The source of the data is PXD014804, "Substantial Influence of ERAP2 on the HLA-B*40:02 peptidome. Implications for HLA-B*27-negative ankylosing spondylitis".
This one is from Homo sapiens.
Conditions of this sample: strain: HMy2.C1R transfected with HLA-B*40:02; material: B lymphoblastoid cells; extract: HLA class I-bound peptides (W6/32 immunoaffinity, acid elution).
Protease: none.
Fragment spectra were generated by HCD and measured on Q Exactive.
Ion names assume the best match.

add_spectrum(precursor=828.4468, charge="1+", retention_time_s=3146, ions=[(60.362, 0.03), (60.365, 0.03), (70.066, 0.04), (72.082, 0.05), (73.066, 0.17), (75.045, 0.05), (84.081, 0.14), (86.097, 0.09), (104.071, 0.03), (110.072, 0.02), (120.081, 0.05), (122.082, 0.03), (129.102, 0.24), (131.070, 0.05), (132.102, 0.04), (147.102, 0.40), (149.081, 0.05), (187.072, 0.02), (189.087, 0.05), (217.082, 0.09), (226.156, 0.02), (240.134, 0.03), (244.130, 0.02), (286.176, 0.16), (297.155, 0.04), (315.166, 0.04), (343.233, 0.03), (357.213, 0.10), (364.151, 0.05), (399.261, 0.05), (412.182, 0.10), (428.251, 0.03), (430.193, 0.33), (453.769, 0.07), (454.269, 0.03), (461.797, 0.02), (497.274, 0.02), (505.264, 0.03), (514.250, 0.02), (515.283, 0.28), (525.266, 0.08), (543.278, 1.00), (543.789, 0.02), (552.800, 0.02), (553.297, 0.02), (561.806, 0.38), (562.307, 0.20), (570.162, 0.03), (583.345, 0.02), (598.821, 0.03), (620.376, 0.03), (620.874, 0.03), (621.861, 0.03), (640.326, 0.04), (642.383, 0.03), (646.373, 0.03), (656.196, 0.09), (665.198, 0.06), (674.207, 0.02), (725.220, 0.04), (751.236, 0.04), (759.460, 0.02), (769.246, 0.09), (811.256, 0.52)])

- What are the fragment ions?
  y1 +L at 132.10, y3 +PG at 286.18, y4 +I at 399.26, y6 +KD at 642.38, b2 +GE at 187.07, b3 +K at 315.17, b4 +D at 430.19, b5 +I at 543.28, b6 +P at 640.33, b4-H2O at 412.18, b5-H2O at 525.27, a5 at 515.28, KDI internal at 357.21, KDIP internal at 454.27, immonium P at 70.07, immonium K-NH3 at 84.08, immonium L/I at 86.10

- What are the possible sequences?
  1. GEKDIPGL - 0.99